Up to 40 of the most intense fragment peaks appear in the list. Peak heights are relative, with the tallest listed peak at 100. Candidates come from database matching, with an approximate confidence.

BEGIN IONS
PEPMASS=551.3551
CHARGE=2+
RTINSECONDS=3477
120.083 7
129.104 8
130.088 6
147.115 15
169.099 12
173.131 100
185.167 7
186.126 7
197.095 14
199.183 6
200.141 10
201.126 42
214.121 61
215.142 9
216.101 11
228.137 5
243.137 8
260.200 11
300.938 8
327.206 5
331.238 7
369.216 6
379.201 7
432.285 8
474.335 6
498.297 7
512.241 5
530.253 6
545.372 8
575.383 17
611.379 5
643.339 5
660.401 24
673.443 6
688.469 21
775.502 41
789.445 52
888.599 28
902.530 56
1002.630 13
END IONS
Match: VNLSITTLLK (confidence 99%)
PTMs: none | Bond coverage: 8 of 9 | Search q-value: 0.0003 | Observed mass: 1100.696 Da
Assigned peaks: 129.104 y1-18 | 130.088 y1-17 | 147.115 y1 | 186.126 a2 | 197.095 b2-17 | 214.121 b2 | 260.200 y2 | 327.206 b3 | 474.335 y4 | 575.383 y5 | 688.469 y6 | 775.502 y7 | 1002.630 y9
Looks chimeric with: SLIEDLTALK, charge 2, m/z 551.83; its peaks: 201.126 b2 | 331.238 y3 | 432.285 y4 | 545.372 y5 | 660.401 y6 | 789.445 y7 | 902.530 y8

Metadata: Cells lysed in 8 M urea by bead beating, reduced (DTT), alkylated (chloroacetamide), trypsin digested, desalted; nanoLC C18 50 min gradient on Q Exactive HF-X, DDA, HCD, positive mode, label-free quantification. Recorded for this sample: material: bacterial cells; medium: meat simulation medium; time: exponential growth phase. The digest was prepared with trypsin. The peptide ions were fragmented by HCD; the mass spectrometer was Q Exactive HF-X.